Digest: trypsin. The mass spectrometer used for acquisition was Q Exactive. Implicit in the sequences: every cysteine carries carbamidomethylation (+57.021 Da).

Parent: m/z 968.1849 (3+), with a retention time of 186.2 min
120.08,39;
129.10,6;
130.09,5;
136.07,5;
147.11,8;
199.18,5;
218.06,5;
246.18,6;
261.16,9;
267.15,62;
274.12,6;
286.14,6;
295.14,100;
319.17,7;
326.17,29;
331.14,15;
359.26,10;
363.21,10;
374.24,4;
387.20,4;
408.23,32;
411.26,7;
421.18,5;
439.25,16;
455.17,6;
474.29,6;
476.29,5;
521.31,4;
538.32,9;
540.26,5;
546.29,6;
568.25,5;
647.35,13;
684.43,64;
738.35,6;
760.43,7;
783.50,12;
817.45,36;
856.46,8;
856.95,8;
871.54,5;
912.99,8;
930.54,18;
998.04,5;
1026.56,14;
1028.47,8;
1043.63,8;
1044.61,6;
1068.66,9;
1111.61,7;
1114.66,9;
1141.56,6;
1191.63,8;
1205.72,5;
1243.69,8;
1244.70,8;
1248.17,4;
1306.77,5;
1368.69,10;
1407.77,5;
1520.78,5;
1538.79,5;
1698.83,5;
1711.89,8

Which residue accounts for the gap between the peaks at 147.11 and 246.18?
The match is valine (V): gap 99.07, residue mass 99.07.

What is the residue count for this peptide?
Peptide length = 27 residues.

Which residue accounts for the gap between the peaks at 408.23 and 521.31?
Between the peaks lies a gap of 113.08, matching leucine or isoleucine (L/I), for which the residue mass is 113.08.

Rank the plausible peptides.
1. FFILCGLGGIISCGTTHTALVPLDLVK (prob. 99%)

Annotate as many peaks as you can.
y1	147.11
y2	246.18
y3	359.26
y4	474.29
y6	684.43
y7	783.50
y10	1068.66
y11	1205.72
y12	1306.77
y16	1711.89
y16^2	856.46
y17^2	912.99
y19^2	998.04
y20^2	1026.56
y22^2	1111.61
y23^2	1191.63
y24^2	1248.17
b2	295.14
b3	408.23
b4	521.31
b6	738.35
y1-H2O	129.10
y1-NH3	130.09
a2	267.15
CG internal	218.06
FI internal	261.16
LC internal	274.12
PLD internal	326.17
LCG internal	331.14
FIL internal	374.24
ILC internal	387.20
PLDL internal	439.25
PLDLV internal	538.32
Imm-F	120.08